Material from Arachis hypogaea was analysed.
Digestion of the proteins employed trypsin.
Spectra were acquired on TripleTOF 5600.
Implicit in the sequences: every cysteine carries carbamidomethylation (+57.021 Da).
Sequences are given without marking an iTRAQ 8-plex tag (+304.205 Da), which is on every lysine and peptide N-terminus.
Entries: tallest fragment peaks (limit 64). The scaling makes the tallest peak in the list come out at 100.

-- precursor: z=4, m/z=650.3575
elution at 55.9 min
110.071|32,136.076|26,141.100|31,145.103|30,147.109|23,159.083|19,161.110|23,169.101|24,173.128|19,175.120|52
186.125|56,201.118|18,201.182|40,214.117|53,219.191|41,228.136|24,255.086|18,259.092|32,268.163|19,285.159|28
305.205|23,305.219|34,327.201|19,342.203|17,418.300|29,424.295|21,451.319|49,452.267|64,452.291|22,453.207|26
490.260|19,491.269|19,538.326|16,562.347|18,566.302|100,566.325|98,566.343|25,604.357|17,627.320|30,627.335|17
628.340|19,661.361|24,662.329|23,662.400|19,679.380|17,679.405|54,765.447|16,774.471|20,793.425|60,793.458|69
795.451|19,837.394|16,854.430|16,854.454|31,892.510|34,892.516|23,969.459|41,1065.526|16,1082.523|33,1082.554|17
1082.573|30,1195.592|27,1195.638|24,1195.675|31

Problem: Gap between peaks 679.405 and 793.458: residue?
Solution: Subtraction gives 114.053, which matches the residue mass of asparagine (N) (114.043).

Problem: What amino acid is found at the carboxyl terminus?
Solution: R, that is, arginine.

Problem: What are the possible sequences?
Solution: FNLNVQAVNVLLDNIHSIDR
Est. probability: 99%

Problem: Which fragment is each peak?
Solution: 110.071 is imm. H; 175.120 is y1; 327.201 is int(LNV); 342.203 is int(LLD); 453.207 is int(HSID); 490.260 is y4; 538.326 is a2; 566.325 is b2; 627.320 is y5; 679.405 is b3; 793.458 is b4; 854.454 is y7; 892.516 is b5; 969.459 is y8; 1065.526 is y9-NH3; 1082.554 is y9; 1195.638 is y10

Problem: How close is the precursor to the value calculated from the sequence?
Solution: The calculated m/z is 650.3631, so the error is -8.6 ppm.